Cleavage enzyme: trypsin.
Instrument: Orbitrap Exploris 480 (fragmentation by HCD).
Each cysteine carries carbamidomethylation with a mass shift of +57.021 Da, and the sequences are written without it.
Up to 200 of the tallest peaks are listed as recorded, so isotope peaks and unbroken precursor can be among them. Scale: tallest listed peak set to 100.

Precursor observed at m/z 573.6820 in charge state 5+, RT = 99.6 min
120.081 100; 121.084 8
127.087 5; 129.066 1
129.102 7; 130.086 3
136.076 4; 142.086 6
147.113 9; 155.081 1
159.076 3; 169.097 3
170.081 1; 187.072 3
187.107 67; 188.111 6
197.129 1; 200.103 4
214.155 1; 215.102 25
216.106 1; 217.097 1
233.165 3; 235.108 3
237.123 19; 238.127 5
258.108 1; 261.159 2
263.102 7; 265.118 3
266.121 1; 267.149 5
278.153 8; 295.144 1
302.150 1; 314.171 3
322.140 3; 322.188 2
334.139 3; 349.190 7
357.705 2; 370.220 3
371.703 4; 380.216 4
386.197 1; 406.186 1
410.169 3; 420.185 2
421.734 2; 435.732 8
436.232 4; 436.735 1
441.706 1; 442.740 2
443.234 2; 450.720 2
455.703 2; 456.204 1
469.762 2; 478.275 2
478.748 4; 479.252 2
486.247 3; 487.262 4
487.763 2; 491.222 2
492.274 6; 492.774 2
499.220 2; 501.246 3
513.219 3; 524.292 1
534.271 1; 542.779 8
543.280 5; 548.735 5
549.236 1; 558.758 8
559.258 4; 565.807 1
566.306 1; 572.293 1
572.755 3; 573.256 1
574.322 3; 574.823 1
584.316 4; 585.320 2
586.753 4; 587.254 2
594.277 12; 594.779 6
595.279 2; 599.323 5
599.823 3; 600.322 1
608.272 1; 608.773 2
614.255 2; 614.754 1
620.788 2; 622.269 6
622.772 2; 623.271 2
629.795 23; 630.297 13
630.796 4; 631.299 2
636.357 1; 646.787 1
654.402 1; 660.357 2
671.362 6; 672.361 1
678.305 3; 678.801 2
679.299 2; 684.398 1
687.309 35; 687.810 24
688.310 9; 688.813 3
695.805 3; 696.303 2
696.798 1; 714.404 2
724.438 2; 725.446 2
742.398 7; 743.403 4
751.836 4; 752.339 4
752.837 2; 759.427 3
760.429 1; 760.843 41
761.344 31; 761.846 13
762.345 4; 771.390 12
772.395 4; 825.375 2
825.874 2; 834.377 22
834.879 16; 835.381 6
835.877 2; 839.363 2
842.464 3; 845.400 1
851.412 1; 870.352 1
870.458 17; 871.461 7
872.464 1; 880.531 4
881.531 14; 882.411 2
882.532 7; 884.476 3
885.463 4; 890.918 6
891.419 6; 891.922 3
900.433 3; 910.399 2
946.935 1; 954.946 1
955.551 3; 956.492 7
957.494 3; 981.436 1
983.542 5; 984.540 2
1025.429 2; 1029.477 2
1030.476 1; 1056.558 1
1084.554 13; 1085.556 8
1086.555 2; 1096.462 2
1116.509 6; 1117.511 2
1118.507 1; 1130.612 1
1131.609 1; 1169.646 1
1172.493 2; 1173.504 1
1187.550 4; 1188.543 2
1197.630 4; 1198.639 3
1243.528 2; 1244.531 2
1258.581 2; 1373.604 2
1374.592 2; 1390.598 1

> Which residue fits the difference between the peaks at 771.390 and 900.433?
The spacing comes out at 129.043. That corresponds to glutamate (E), residue mass 129.043.

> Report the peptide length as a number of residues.
A total of 25 residues.

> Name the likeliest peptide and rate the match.
  DVVNRPGFAQLFFDAASEEREHAMK [very strong, 99%]

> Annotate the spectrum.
[(120.081, "immonium F"), (187.107, "a2"), (760.843, "y13 2+"), (687.309, "y12 2+"), (761.344, "y13 2+ isotope"), (215.102, "b2"), (687.810, "y12 2+ isotope"), (629.795, "y11 2+"), (834.377, "y14 2+"), (834.879, "y14 2+ isotope"), (761.846, "y13 2+ 2nd isotope"), (630.297, "y11 2+ isotope"), (1084.554, "b10"), (594.277, "y10 2+"), (771.390, "y6"), (147.113, "y1"), (688.310, "y12 2+ 2nd isotope"), (542.779, "b10 2+"), (1085.556, "b10 isotope"), (278.153, "y2"), (558.758, "y9 2+"), (121.084, "immonium F isotope"), (129.102, "y1-H2O"), (349.190, "y3"), (956.492, "b9"), (263.102, "int FD"), (835.381, "y14 2+ 2nd isotope"), (594.779, "y10 2+ isotope"), (890.918, "y15 2+"), (891.419, "y15 2+ isotope"), (1116.509, "y9"), (188.111, "a2 isotope"), (599.323, "b11 2+"), (127.087, "int PG-CO"), (267.149, "int FF-CO"), (543.280, "b10 2+ isotope"), (584.316, "b5"), (885.463, "b8"), (752.339, "y13-H2O 2+ isotope"), (751.836, "y13-H2O 2+"), (1187.550, "y10"), (772.395, "y6 isotope"), (762.345, "y13 2+ 3rd isotope"), (559.258, "y9 2+ isotope"), (478.748, "b9 2+"), (1197.630, "b11"), (200.103, "int AQ"), (630.796, "y11 2+ 2nd isotope"), (334.139, "int FDA"), (486.247, "y4"), (410.169, "int FFD"), (159.076, "int AS"), (233.165, "int LF-CO"), (599.823, "b11 2+ isotope"), (957.494, "b9 isotope"), (370.220, "int VNR"), (187.072, "int DA"), (688.813, "y12 2+ 3rd isotope"), (130.086, "y1-NH3"), (891.922, "y15 2+ 2nd isotope"), (235.108, "int FD-CO"), (900.433, "y7"), (501.246, "int PGFAQ"), (314.171, "b3"), (678.305, "y12-H2O 2+"), (1198.639, "b11 isotope"), (595.279, "y10 2+ 2nd isotope"), (825.375, "y14-H2O 2+"), (678.801, "y12-H2O 2+ isotope"), (1258.581, "y11"), (1029.477, "y8"), (631.299, "y11 2+ 3rd isotope"), (261.159, "int LF"), (1086.555, "b10 2nd isotope"), (825.874, "y14-H2O 2+ isotope"), (752.837, "y13-H2O 2+ 2nd isotope"), (1188.543, "y10 isotope"), (1117.511, "y9 isotope"), (1373.604, "y12"), (835.877, "y14 2+ 3rd isotope"), (479.252, "b9 2+ isotope"), (443.234, "b8 2+"), (450.720, "y7 2+"), (620.788, "y11-H2O 2+"), (679.299, "y12-H2O 2+ 2nd isotope"), (585.320, "b5 isotope"), (155.081, "int PG"), (295.144, "int FF"), (1056.558, "a10"), (600.322, "b11 2+ 2nd isotope"), (216.106, "b2 isotope"), (1030.476, "y8 isotope"), (1118.507, "y9 2nd isotope"), (954.946, "y16 2+"), (386.197, "y6 2+"), (1169.646, "a11"), (258.108, "int DAA"), (534.271, "b10-NH3 2+"), (302.150, "int PGF")]

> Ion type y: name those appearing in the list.
y1, y2, y3, y4, y6, y7, y8, y9, y10, y11, y12, y13, y14, y15 and y16.

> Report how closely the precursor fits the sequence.
Against the calculated m/z of 573.6815, the error is +0.9 ppm.